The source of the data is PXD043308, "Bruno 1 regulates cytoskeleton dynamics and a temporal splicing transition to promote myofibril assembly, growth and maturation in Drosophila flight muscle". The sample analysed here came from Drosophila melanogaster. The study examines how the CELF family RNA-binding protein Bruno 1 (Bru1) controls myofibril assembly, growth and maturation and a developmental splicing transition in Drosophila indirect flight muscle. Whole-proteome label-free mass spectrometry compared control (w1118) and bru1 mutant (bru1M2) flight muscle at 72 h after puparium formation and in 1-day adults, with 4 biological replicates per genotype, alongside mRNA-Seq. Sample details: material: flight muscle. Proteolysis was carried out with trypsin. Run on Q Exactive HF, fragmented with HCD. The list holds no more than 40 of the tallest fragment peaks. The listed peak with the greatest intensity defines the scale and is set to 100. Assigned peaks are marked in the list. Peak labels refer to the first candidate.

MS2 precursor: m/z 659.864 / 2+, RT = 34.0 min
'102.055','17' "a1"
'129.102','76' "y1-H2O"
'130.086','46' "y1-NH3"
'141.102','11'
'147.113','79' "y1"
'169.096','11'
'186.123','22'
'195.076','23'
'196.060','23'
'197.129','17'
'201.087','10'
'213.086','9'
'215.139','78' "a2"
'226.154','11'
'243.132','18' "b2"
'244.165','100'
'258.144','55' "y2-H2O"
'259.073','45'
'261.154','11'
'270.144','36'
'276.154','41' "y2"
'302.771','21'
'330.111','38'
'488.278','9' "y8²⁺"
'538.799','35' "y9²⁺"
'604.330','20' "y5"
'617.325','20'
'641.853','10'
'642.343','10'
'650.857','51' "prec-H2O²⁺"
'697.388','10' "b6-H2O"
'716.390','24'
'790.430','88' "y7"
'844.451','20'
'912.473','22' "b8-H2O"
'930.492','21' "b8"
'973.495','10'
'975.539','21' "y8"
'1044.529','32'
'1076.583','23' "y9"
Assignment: ELTK(+57.02)SVNTLEK - very likely
Mods: carbamidomethylation on K4
Molecular formula: C56H99N15O21
Theoretical neutral mass: 1317.7140 Da
Explained intensity: 58%
Backbone bonds with an ion: 7 of 10
Protein: Paramyosin, long form (Prm, P35415)
Position in protein: 370-380
Taxon: Drosophila melanogaster
Observed mass: 1317.713 Da
Order taken from the database: E1-L2, S5-V6, N7-T8